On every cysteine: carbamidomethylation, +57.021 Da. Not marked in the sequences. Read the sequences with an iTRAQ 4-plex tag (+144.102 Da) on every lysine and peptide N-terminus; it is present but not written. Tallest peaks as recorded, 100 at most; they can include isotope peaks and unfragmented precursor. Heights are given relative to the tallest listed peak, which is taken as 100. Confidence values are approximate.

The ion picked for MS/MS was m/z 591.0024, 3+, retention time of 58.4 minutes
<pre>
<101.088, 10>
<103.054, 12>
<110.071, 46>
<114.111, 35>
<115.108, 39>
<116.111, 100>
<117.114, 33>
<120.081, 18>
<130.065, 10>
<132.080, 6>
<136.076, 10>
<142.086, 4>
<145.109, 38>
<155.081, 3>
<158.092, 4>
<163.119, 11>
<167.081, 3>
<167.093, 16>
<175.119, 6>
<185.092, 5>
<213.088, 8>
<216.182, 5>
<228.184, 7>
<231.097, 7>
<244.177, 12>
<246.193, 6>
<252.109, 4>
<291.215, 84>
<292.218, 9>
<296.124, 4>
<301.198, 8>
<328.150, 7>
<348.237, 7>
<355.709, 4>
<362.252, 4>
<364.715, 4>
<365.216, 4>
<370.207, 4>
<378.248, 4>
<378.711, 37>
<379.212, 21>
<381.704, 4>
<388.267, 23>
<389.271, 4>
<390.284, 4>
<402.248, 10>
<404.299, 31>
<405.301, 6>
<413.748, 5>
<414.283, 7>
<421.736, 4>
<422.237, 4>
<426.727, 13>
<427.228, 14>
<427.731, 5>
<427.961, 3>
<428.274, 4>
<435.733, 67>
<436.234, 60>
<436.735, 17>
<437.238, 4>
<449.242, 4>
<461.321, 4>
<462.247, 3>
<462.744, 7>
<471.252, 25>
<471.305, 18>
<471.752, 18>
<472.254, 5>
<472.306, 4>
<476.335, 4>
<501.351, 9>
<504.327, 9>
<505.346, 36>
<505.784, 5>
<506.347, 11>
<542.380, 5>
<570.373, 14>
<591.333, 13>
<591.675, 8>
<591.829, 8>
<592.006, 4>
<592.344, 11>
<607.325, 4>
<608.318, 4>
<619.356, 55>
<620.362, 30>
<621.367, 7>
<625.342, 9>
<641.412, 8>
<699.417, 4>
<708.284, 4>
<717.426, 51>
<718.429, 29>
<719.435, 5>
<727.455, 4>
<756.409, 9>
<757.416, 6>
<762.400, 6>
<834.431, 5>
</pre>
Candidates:
- VFLDHNALPDTLK, confident
Mods: only the fixed ones
Theoretical neutral mass: 1769.9920 Da
Explained intensity: 72%
Bonds covered: 10 of 12
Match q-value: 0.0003
Source protein: Integrin beta-2 (ITGB2, P05107)
Residues: 367-379
Taxon: Homo sapiens
Observed mass: 1769.985 Da
Order not fixed by the main ion series: F2-L3, P9-D10
Peak annotations: H immonium = 110.07, reporter = 114.11, reporter = 115.11, reporter = 116.11, reporter = 117.11, F immonium = 120.08, cleaved tag = 145.11, PD-CO internal = 185.09, PD internal = 213.09, a(1) = 216.18, b(1) = 244.18, HN internal = 252.11, y(1) = 291.22, y(1) iso1 = 292.22, b(5)²⁺ = 378.71, b(5)²⁺ iso1 = 379.21, y(2) = 404.30, y(2) iso1 = 405.30, b(6)-H2O²⁺ = 426.73, b(6)-H2O²⁺ iso1 = 427.23, b(6)-H2O²⁺ iso2 = 427.73, b(6)²⁺ = 435.73, b(6)²⁺ iso1 = 436.23, b(6)²⁺ iso2 = 436.74, b(6)²⁺ iso3 = 437.24, b(7)-H2O²⁺ = 462.25, b(7)²⁺ = 471.25, b(7)²⁺ iso1 = 471.75, b(7)²⁺ iso2 = 472.25, a(3) = 476.34, b(3) = 504.33, y(3) = 505.35, y(3) iso1 = 506.35, b(4) = 619.36, b(4) iso1 = 620.36, b(4) iso2 = 621.37, y(5)-H2O = 699.42, y(5) = 717.43, y(5) iso1 = 718.43, y(5) iso2 = 719.44, b(5) = 756.41, b(5) iso1 = 757.42

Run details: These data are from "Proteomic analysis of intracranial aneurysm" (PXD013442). Sample from Homo sapiens. Recorded for this sample: material: brain vessel tissue; groups in itraq mix: control and three intracranial aneurysm subgroups (pooled). Digestion protease: trypsin. Recorded with HCD fragmentation (instrument: LTQ Orbitrap).